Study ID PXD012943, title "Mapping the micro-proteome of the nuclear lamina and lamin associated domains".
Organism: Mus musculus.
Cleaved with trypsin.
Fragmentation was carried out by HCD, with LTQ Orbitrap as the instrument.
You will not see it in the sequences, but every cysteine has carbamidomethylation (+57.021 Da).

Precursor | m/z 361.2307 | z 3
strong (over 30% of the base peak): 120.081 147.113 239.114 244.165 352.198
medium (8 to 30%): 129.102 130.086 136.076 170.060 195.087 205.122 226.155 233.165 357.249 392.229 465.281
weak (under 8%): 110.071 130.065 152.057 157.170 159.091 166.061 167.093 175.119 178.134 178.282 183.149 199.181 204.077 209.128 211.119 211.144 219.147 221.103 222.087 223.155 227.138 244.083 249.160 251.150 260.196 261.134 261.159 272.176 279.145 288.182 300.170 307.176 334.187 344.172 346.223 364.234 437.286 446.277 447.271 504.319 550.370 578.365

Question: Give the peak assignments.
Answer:
| m/z | ion |
|---|---|
| 147.113 | y1 +K |
| 244.165 | y2 +P |
| 357.249 | y3 +L |
| 504.319 | y4 +F |
| 239.114 | b2 +TH |
| 352.198 | b3 +I |
| 465.281 | b4 +L |
| 578.365 | b5 +L |
| 129.102 | y1-18 |
| 130.086 | y1-17 |
| 226.155 | y2-18 |
| 227.138 | y2-17 |
| 221.103 | b2-18 |
| 334.187 | b3-18 |
| 447.271 | b4-18 |
| 211.119 | a2 |
| 437.286 | a4 |
| 550.370 | a5 |
| 183.149 | LP-28 internal |
| 211.144 | LP internal |
| 223.155 | HI-28 internal |
| 233.165 | LF-28 internal |
| 251.150 | HI internal |
| 261.159 | LF internal |
| 364.234 | HIL internal |
| 110.071 | Imm-H |
| 120.081 | Imm-F |

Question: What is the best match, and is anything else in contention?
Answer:
  THILLFLPK [99%]

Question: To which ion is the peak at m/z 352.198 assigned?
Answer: m/z: 352.198 | Ion: b3 | Description: the first 3 residues (THI), charge 1+